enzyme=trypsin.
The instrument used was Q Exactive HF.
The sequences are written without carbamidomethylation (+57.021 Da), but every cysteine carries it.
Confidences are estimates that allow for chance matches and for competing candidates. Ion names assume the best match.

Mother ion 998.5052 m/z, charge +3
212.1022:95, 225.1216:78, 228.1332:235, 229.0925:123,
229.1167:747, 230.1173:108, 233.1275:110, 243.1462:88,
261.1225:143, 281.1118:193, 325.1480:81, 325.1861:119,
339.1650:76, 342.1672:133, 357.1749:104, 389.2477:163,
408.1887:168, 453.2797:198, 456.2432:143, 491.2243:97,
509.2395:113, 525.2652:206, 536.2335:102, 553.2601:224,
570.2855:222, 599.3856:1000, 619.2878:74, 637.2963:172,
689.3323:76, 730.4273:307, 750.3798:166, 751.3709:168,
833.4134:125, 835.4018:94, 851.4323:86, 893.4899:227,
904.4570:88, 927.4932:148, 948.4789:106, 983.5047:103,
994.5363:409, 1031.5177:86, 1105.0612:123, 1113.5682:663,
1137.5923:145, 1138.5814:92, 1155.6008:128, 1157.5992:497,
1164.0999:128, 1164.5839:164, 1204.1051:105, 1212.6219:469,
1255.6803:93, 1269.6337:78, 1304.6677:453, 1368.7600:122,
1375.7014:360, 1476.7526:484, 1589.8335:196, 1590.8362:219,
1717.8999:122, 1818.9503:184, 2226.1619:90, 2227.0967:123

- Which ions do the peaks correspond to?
  389.2477  y3 +NKK
599.3856  y5 +PI
730.4273  y6 +M
893.4899  y7 +Y
994.5363  y8 +T
1157.5992  y9 +Y
1304.6677  y10 +F
1375.7014  y11 +A
1476.7526  y12 +T
1589.8335  y13 +L
1717.8999  y14 +Q
1818.9503  y15 +T
983.5047  y16^2 +F
1113.5682  y18^2 +PY
1164.0999  y19^2 +T
1212.6219  y20^2 +P
1269.6337  y21^2 +N
229.1167  b2 +VE
456.2432  b4 +LN
570.2855  b5 +N
1105.0612  y18-17^2
1204.1051  y20-17^2
553.2601  b5-17
750.3798  b7-18
751.3709  b7-17
212.1022  int NP
228.1332  int LN
229.0925  int NN
233.1275  int PY-28
243.1462  int NK
261.1225  int PY
325.1861  int PIN
339.1650  int ELN-18
357.1749  int ELN
408.1887  int PYF
453.2797  int PINK
509.2395  int TPYF
637.2963  int PYFTQ
230.1173  b2 isotope
1590.8362  y13 isotope

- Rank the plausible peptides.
  VELNNPTPYFTQLTAFYTYMPINKK, probability 0.99